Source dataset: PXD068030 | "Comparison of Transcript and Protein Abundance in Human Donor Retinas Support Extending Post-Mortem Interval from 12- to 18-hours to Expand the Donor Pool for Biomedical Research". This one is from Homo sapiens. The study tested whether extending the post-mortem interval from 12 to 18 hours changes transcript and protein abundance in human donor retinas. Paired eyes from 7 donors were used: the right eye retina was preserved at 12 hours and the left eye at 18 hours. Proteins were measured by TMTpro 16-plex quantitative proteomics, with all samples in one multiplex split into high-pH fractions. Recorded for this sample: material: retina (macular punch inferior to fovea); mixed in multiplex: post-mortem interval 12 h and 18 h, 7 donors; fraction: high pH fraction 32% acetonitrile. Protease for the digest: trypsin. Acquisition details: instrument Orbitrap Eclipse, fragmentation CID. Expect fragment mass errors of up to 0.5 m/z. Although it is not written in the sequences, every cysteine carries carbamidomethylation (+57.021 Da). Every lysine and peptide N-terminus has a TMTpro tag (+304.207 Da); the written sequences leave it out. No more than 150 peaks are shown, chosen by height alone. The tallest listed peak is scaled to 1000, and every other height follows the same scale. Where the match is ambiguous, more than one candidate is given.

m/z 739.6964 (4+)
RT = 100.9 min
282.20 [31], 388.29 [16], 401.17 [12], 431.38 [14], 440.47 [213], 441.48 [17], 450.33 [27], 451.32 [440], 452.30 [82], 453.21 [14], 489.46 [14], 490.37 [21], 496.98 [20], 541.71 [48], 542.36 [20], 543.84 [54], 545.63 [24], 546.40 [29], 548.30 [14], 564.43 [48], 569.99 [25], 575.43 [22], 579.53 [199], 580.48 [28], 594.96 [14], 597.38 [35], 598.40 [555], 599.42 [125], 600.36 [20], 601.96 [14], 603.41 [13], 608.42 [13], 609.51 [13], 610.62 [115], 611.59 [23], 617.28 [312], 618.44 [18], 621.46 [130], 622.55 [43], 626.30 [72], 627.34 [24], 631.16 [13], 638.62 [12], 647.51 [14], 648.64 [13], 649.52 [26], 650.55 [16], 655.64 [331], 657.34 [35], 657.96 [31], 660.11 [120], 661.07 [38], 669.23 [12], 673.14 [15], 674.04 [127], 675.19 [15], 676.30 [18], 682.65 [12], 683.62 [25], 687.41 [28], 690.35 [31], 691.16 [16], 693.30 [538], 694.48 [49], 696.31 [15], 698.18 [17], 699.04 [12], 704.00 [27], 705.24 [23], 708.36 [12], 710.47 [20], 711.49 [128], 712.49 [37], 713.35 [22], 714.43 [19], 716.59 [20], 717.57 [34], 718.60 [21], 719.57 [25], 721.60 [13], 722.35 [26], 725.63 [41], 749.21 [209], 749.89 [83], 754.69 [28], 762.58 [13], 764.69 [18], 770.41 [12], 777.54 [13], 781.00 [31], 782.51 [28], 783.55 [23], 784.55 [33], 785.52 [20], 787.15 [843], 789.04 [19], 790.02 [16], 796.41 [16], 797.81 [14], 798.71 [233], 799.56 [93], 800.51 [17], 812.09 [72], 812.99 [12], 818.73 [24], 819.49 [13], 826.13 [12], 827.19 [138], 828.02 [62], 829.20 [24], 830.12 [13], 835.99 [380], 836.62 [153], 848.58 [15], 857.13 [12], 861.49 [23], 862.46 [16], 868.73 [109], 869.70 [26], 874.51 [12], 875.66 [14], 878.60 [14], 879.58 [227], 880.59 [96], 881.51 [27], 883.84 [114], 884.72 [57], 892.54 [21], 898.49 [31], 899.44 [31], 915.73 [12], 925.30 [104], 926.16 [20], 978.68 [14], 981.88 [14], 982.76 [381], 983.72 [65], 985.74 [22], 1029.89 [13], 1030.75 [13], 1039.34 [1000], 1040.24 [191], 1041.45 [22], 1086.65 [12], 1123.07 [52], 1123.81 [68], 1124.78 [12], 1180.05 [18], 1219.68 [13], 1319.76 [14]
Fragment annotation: 451.32: y1 | 598.40: y2 | 711.49: y3 | 782.51: y4 | 879.58: y5 | 440.47: y5^2+ | 812.09: b9^2+ | 868.73: b10^2+ | 925.30: b11^2+ | 982.76: b12^2+ | 1039.34: b13^2+ | 693.30: y3-H2O or b13^3+ | 452.30: y1 isotope | 599.42: y2 isotope | 712.49: y3 isotope | 880.59: y5 isotope
Assignment: KELGLTEQDIIDLPALFK
Match confidence: secure
Chemical formula: C118[13C]21H230N24[15N]6O38; Calculated mass: 2954.7514 Da; Precursor error: +1.7 ppm; Intensity explained: 39%; Protein: Protein-arginine deiminase type-2 (PADI2, Q9Y2J8); Precursor neutral mass: 2954.756 Da